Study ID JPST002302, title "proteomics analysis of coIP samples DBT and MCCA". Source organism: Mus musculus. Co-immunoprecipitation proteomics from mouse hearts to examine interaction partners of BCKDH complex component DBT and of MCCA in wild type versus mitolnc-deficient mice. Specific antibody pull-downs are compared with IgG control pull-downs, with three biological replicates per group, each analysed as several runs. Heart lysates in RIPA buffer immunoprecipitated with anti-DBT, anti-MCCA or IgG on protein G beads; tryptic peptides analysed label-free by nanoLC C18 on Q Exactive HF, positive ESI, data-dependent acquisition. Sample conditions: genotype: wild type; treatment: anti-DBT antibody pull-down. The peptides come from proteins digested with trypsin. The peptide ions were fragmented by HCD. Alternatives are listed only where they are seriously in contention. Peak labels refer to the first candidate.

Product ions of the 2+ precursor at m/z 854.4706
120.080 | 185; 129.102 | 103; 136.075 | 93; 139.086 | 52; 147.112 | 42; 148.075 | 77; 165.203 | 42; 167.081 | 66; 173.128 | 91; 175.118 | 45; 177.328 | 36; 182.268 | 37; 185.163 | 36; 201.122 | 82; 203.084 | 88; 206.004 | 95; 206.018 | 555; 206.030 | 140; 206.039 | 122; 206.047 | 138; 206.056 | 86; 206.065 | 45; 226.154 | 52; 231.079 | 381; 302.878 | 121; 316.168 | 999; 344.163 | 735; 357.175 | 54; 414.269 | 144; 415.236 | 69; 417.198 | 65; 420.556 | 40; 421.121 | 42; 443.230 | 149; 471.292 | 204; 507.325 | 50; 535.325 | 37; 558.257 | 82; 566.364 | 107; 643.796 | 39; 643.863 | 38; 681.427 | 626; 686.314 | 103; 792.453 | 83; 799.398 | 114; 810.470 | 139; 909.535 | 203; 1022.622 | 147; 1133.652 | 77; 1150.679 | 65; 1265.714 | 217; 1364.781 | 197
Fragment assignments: 129.102 y1-H2O; 147.112 y1; 203.084 a2; 231.079 b2; 316.168 a3; 344.163 b3; 357.175 int. DQL; 414.269 y4; 415.236 a4; 443.230 b4; 471.292 y5; 535.325 int. PLGPGI; 558.257 b5; 681.427 y7; 686.314 b6; 792.453 y8-H2O; 799.398 b7; 810.470 y8; 909.535 y9; 1022.622 y10; 1133.652 y11-NH3; 1150.679 y11; 1265.714 y12; 1364.781 y13
Putative peptide: [Acetyl]-MGLVDQLVEPLGPGIK
Probability correct: 0.90
PTMs: acetylation on the N-terminus
Molecular formula: C77H130N18O23S
Calculated monoisotopic mass: 1706.9277 Da
Precursor error: -0.6 ppm
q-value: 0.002
Organism: Mus musculus
Precursor neutral mass: 1706.927 Da
Order not shown by the fragments: M1-G2, P10-L11, P13-I15